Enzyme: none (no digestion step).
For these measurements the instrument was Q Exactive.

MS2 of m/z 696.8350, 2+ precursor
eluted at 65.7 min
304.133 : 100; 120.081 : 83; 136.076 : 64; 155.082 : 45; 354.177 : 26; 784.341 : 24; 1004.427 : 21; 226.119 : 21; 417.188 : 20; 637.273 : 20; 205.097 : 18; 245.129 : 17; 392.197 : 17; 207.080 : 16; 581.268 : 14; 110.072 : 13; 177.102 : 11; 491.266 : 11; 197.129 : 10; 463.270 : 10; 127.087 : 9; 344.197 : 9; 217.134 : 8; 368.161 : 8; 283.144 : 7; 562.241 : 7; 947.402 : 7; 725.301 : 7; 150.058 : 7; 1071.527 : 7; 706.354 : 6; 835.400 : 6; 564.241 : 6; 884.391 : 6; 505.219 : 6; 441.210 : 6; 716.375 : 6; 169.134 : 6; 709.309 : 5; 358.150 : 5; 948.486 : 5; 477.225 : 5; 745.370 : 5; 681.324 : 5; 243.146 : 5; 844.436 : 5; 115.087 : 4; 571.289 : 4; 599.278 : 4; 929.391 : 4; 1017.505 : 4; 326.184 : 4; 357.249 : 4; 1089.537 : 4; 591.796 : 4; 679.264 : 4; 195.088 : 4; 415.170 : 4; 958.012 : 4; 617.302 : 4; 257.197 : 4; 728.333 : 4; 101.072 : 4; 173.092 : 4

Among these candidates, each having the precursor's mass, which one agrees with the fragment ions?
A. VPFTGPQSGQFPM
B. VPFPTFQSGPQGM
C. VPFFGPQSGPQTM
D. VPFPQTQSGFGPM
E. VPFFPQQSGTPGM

E, VPFFPQQSGTPGM. b and y ions matched to peaks: 3 for A, 4 for B, 4 for C, 5 for D and 9 for E.

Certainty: 99%
Fragment assignments:
ion	m/z
imm Q	101.072
imm F	120.081
y1	150.058
a2	169.134
b2	197.129
y2	207.080
y3	304.133
b3-H2O	326.184
b3	344.197
internal PQQ	354.177
internal PFF	392.197
internal PQQS	441.210
a4	463.270
b4	491.266
internal PQQSGT	599.278
b6	716.375
internal PFFPQQ	745.370
b7	844.436
y9-H2O	884.391
b10-H2O	1071.527
b10	1089.537